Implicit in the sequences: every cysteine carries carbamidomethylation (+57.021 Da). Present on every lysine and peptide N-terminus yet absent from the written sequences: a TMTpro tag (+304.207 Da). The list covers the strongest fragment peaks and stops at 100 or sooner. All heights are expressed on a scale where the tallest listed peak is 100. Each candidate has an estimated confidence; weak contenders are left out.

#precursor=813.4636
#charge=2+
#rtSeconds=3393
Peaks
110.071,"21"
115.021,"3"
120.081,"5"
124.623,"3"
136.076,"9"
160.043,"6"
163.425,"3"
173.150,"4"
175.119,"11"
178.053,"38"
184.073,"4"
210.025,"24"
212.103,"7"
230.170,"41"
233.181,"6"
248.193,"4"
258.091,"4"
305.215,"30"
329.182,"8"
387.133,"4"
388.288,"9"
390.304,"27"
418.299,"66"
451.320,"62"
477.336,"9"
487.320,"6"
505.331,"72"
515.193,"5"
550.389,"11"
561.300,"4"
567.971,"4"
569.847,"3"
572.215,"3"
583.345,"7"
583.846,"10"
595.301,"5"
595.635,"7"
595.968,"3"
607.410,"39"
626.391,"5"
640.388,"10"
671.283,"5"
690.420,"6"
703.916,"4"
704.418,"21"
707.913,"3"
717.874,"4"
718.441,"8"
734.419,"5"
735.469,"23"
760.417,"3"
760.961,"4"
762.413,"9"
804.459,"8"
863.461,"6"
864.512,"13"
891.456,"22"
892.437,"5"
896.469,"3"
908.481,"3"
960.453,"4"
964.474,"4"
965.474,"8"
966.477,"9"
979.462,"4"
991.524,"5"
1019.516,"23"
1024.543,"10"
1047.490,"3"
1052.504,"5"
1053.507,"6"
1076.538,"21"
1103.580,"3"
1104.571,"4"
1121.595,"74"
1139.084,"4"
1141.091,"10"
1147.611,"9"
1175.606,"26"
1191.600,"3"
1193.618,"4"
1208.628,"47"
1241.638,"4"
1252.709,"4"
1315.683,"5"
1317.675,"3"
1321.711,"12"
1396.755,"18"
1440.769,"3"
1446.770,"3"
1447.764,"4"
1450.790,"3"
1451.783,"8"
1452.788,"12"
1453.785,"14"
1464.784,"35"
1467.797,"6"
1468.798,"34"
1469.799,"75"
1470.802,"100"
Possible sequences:
#1 LSPCEQGVK [0.99]
Modified residues: only the fixed ones; Molecular formula: C58[13C]14H122N14[15N]4O21S; Theoretical neutral mass: 1624.9104 Da; Intensity explained: 48%; Protein match: UPF0462 protein C4orf33 homolog (D3Ertd751e, Q8BGN2); Location: 23-31; Organism: Mus musculus; Measured neutral mass: 1624.913 Da
Fragment annotation: {"y7": 1121.595, "b2": 505.331, "b1": 418.299, "y1": 451.320, "y8": 1208.628, "y3": 607.410, "whole tag": 305.215, "a1": 390.304, "b8": 1175.606, "b6": 1019.516, "y4": 735.469, "b5": 891.456, "b7": 1076.538, "y5": 864.512, "y2": 550.389, "y6": 1024.543, "b4": 762.413, "a8": 1147.611, "a2": 477.336, "precursor-H2O++": 804.459, "y4-NH3": 718.441, "a5": 863.461, "b2-H2O": 487.320, "a4": 734.419, "a6": 991.524, "int PCEQ": 515.193, "int PCEQGV": 671.283, "y7++": 561.300, "int PCE": 387.133, "int PC": 258.091, "y7-NH3": 1104.571, "int PCEQG": 572.215, "y8-NH3": 1191.600, "y7-H2O": 1103.580}

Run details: The study covers Acyrthosiphon pisum and Mus musculus. Protein digestion was performed with trypsin. The spectra were recorded with HCD fragmentation.